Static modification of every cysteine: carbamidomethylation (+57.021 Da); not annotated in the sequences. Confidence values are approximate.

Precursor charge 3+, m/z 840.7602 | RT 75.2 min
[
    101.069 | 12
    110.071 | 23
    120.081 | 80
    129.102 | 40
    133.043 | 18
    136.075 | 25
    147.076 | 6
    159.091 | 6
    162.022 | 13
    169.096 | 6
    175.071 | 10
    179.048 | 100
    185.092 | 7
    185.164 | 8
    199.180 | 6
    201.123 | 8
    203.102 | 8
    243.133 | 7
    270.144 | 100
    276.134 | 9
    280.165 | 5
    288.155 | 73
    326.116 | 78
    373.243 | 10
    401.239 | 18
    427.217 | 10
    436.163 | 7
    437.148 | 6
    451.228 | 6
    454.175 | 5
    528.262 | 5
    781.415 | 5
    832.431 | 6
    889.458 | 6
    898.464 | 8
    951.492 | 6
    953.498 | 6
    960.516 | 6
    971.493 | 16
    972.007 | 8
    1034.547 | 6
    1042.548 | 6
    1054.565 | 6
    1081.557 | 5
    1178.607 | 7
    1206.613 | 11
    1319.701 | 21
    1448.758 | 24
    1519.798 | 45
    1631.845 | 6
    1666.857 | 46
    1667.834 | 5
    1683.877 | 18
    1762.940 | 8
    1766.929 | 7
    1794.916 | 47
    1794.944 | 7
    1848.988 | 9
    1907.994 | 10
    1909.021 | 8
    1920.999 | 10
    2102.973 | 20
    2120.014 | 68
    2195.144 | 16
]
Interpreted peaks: 179.048: y(1), 326.116: y(2), 454.175: y(3), 2120.014: y(17), 175.071: b(2), 288.155: b(3), 401.239: b(4), 1848.988: b(16), 960.516: b(17)++, 2195.144: b(19), 436.163: y(3)-H2O, 437.148: y(3)-NH3, 270.144: b(3)-H2O, 147.076: a(2), 373.243: a(4), 185.092: PS internal, 201.123: SL internal, 243.133: LE internal, 276.134: FQ internal, 427.217: PSLE internal, 528.262: PSLET internal, 110.071: immonium H, 120.081: immonium F, 133.043: immonium C(cam), 159.091: immonium W
Putative IDs:
1. SSLLPSLETWKQHVLEAFQFC (confidence 90%)
PTMs: only the fixed ones
Molecular formula: C116H174N28O33S
Calculated mass: 2519.2519 Da
Share of listed intensity explained: 57%
Backbone bonds with an ion: 8 of 20
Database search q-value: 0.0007
Source protein: D-3-phosphoglycerate dehydrogenase (Phgdh, Q61753)
Position in protein: 512-532
Taxon: Mus musculus
Measured neutral mass: 2519.259 Da

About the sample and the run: The specimen is from Mus musculus. Conditions of this sample: extract: 80% acetonitrile supernatant, HLB solid phase extraction, reduced and alkylated peptides. Note that the peptides were measured with no protease digestion. Spectra from Q Exactive.